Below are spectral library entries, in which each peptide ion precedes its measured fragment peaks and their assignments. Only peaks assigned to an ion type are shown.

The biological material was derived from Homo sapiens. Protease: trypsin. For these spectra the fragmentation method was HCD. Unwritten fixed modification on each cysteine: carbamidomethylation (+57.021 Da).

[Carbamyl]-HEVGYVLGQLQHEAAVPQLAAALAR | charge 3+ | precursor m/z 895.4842
101.071		5 <Q immonium>
110.072		18 <H immonium>
136.076		6 <Y immonium>
153.077		24 <a1>
181.072		33 <b1>
267.109		12 <internal HE>
310.115		50 <b2>
409.183		27 <b3>
455.779		21 <y9(2+)>
629.271		6 <b5>
709.402		7 <y14(2+)>
728.340		5 <b6>
767.380		5 <b13(2+)>
802.896		5 <b14(2+)>
829.902		5 <b15-NH3(2+)>
838.414		16 <b15(2+)>
879.435		6 <b16-NH3(2+)>
887.955		7 <b16(2+)>
888.450		14 <b16(2+)+i>
889.812		12 <precursor-NH3(3+)>
890.141		27 <precursor-NH3(3+)+i>
910.548		100 <y9>
922.513		12 <y18(2+)>
923.014		17 <y18(2+)+i>
979.055		23 <y19(2+)>
1009.621		15 <y10>
1028.589		7 <y20(2+)>
1029.095		14 <y20(2+)+i>
1080.654		15 <y11>
1138.635		34 <y22(2+)>
1139.132		53 <y22(2+)+i>
1151.691		6 <y12>
1152.694		7 <y12+i>
1188.162		32 <y23(2+)>
1252.685		21 <y24(2+)>
1280.730		14 <y13>
Probability correct: 0.99

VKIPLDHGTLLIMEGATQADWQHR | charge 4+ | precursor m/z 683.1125
110.072		11 <H immonium>
159.092		8 <W immonium>
175.119		34 <y1>
211.145		9 <b2-NH3>
212.104		10 <internal TQ-H2O>
228.171		57 <b2>
230.114		16 <internal TQ>
261.091		14 <internal ME>
312.179		35 <y2>
313.662		9 <y4(2+)>
318.113		21 <internal MEG>
323.245		21 <b3-H2O>
326.172		13 <internal PLD>
341.256		53 <b3>
440.237		28 <y3>
461.719		9 <y7-H2O(2+)>
462.213		15 <y7-NH3(2+)>
463.230		8 <internal PLDH>
521.250		15 <y8(2+)>
585.278		28 <y10(2+)>
594.365		9 <b11(2+)>
594.865		13 <b11(2+)+i>
626.318		100 <y4>
640.792		8 <y11-H2O(2+)>
641.293		9 <y11-NH3(2+)>
649.800		11 <y11(2+)>
650.907		12 <b12(2+)>
715.318		19 <y12(2+)>
741.345		60 <y5>
771.866		10 <y13(2+)>
797.066		16 <y21(3+)>
812.382		83 <y6>
923.418		14 <y7-NH3>
940.442		41 <y7>
1041.490		43 <y8>
1112.529		9 <y9>
1169.543		31 <y10>
1187.724		8 <b11>
1298.598		13 <y11>
1299.595		14 <y11+i>
1429.640		11 <y12>
Probability correct: 0.99

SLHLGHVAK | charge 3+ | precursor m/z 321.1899
110.071		43 <H immonium>
129.102		30 <y1-H2O>
130.086		15 <y1-NH3>
147.113		24 <y1>
171.112		3 <internal LG>
173.128		100 <a2>
195.087		10 <internal GH>
200.139		4 <y2-H2O>
201.123		10 <b2>
209.139		3 <internal HV-CO>
218.150		26 <y2>
223.154		15 <internal LH-CO>
227.641		2 <y4(2+)>
237.133		2 <internal HV>
251.150		24 <internal LH>
254.484		27 <y7(3+)>
256.152		4 <y5(2+)>
292.178		4 <y8(3+)>
294.155		11 <internal GHV>
308.171		15 <internal HLG>
312.693		11 <y6(2+)>
317.217		17 <y3>
323.175		8 <b6(2+)>
338.181		8 <b3>
365.189		7 <internal GHVA>
381.223		36 <y7(2+)>
407.240		7 <internal LGHV>
445.228		23 <internal HLGH>
454.274		3 <y4>
511.297		21 <y5>
624.381		14 <y6>
645.342		4 <b6>
Probability correct: 0.99

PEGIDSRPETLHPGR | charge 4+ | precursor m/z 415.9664
102.056		6 <E immonium>
110.072		100 <H immonium>
112.087		2 <R-NH3 immonium>
143.118		12 <internal GI-CO>
158.093		2 <y1-NH3>
165.100		19 <y3(2+)>
169.061		2 <internal EG-H2O>
171.113		3 <internal GI>
175.119		16 <y1>
187.072		3 <internal EG>
199.108		25 <a2>
227.103		17 <b2>
232.141		7 <y2>
233.630		15 <y4(2+)>
284.124		5 <b3>
311.183		2 <y3-H2O>
312.167		6 <y3-NH3>
329.194		92 <y3>
383.876		32 <y10(3+)>
453.744		4 <y8(2+)>
459.913		2 <y12(3+)>
466.253		15 <y4>
470.236		2 <internal SRPE>
478.921		11 <y13(3+)>
491.236		3 <b9(2+)>
512.236		12 <b5>
521.934		2 <y14(3+)>
532.754		5 <b10-H2O(2+)>
541.760		9 <b10(2+)>
575.310		15 <y10(2+)>
579.339		2 <y5>
589.297		2 <b11-H2O(2+)>
598.301		5 <b11(2+)>
624.317		2 <y11-NH3(2+)>
632.824		26 <y11(2+)>
680.384		2 <y6>
689.366		4 <y12(2+)>
717.877		9 <y13(2+)>
755.368		2 <b7>
906.480		2 <y8>
1064.501		2 <b10-H2O>
1082.518		5 <b10>
1195.598		2 <b11>
Probability correct: 0.99

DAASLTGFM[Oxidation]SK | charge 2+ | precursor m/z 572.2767
129.103		2 <y1-H2O>
147.114		1 <y1>
159.078		52 <a2>
173.130		6 <internal SL-CO>
187.073		100 <b2>
201.126		2 <internal SL>
216.136		2 <y2-H2O>
230.115		2 <a3>
234.147		5 <y2>
240.099		1 <b3-H2O>
258.111		38 <b3>
302.175		1 <internal SLT>
306.145		1 <internal TGF>
317.149		2 <a4>
317.184		7 <y3-CH4SO>
327.133		31 <b4-H2O>
345.143		14 <b4>
381.182		13 <y3>
391.202		2 <y7-H2O(2+)>
430.233		2 <a5>
434.720		9 <y8-H2O(2+)>
440.217		10 <b5-H2O>
453.182		2 <internal TGFM[Oxidation]>
458.226		2 <b5>
464.252		1 <y4-CH4SO>
470.237		9 <y9-H2O(2+)>
521.276		18 <y5-CH4SO>
528.253		8 <y4>
541.268		2 <b6-H2O>
563.271		2 <precursor-H2O(2+)>
585.275		43 <y5>
622.325		40 <y6-CH4SO>
668.315		2 <y6-H2O>
686.323		82 <y6>
735.407		15 <y7-CH4SO>
781.394		5 <y7-H2O>
799.409		32 <y7>
822.442		28 <y8-CH4SO>
868.430		5 <y8-H2O>
886.441		53 <y8>
893.483		10 <y9-CH4SO>
939.469		3 <y9-H2O>
957.470		16 <y9>
Probability correct: 0.99